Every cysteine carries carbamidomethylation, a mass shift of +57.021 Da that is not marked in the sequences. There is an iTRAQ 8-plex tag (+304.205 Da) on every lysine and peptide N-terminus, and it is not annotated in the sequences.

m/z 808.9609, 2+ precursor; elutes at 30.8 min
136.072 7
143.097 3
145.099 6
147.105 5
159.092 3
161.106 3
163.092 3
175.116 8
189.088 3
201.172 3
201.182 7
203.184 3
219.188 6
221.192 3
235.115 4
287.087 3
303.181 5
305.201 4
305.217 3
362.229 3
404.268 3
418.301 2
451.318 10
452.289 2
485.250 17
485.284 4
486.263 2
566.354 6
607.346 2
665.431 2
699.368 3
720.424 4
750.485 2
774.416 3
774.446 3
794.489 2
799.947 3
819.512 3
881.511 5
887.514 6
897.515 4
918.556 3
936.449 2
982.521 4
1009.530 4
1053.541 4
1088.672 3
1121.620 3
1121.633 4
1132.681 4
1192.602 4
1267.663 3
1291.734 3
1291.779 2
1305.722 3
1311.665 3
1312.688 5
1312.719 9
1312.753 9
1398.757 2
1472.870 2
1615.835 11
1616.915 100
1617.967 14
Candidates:
  GTGSLVVVDFYR (90%)
Modified residues: only the fixed ones | Calculated mass: 1615.8877 Da | Precursor mass error: +12.1 ppm | Matched intensity: 11% | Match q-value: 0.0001 | Protein match: Thioredoxin-like 4, chloroplastic (Ahy_A04g019220, A0A445DFI7) | Location: 113-124 | Taxon: Arachis hypogaea | Order not shown by the fragments: T2-S4, V8-D9, F10-Y11
Ion assignments: {"y(1)": 175.12, "b(1)": 362.23, "y(3)": 485.25, "b(4)": 607.35, "b(5)": 720.42, "p-H2O++": 799.95, "b(7)": 918.56}

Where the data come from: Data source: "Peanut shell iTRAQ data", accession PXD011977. The sample was taken from Arachis hypogaea. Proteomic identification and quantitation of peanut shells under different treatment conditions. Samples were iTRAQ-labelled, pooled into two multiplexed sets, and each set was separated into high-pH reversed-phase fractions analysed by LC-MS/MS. The sample: run type: fraction series; material: shell; extract: high-pH reversed-phase peptide fraction; itraq channels: mixed treatment conditions. Proteins were digested with trypsin. Instrument = TripleTOF 5600.